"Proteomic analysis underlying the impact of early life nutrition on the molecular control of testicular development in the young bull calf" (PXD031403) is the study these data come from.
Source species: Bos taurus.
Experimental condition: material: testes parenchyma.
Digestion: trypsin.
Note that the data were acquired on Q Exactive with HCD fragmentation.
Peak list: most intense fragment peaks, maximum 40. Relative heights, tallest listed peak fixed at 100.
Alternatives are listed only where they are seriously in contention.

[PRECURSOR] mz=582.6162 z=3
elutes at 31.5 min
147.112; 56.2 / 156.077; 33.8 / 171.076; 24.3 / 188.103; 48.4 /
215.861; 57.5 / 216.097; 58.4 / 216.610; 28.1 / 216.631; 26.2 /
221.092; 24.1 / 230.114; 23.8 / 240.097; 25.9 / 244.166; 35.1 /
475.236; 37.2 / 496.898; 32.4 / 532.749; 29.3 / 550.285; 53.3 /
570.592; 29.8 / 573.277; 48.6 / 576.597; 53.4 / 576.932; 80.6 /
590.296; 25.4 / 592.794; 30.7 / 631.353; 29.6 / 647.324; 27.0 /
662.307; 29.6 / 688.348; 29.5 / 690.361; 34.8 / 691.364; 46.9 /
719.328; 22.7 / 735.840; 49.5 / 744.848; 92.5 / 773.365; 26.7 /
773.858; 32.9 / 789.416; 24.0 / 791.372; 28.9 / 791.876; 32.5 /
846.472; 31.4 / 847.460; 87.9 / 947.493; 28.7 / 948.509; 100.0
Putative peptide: YGNQVGEHTLGPVHTH - 80%
Neutral mass: 1744.827 Da
Peak annotations:
- y1, 156.077
- b2, 221.092
- y4-H2O, 475.236
- prec-NH3³⁺, 576.932
- y5, 590.296
- y11²⁺, 592.794
- y6, 647.324
- y15²⁺, 791.876